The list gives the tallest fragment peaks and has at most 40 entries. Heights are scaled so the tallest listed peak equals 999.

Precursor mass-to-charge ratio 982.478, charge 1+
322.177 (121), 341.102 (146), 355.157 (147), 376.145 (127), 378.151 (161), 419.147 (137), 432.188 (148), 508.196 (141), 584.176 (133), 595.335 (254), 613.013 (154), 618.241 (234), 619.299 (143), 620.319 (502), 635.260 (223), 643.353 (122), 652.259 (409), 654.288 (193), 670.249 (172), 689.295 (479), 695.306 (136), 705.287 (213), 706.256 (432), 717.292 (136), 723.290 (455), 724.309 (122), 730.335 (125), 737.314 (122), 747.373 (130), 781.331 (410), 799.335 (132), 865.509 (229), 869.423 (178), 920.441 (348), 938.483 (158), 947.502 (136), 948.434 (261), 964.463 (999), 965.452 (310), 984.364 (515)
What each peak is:
620.319,y6
652.259,b6
723.290,b7 +A
432.188,b4-H2O
705.287,b7-H2O
706.256,b7-NH3
695.306,a7
964.463,p-H2O
965.452,p-NH3
Likeliest peptide: NTFSSDALK
Est. probability: 0.90
Bonds covered: 3 of 8
Protein match: Retrotransposon Gag-like protein 8C (RTL8C, A6ZKI3)
Protein positions: 56-64

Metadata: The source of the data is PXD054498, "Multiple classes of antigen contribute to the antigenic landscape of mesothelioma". Derived from Homo sapiens. Conditions of this sample: material: pleural effusion cells; clinical group: epithelioid malignant pleural mesothelioma; extract: HLA class I peptides (W6/32 immunoprecipitation). Sample preparation did not include digestion with a protease. Instrument of acquisition: Bruker Daltonics timsTOF series.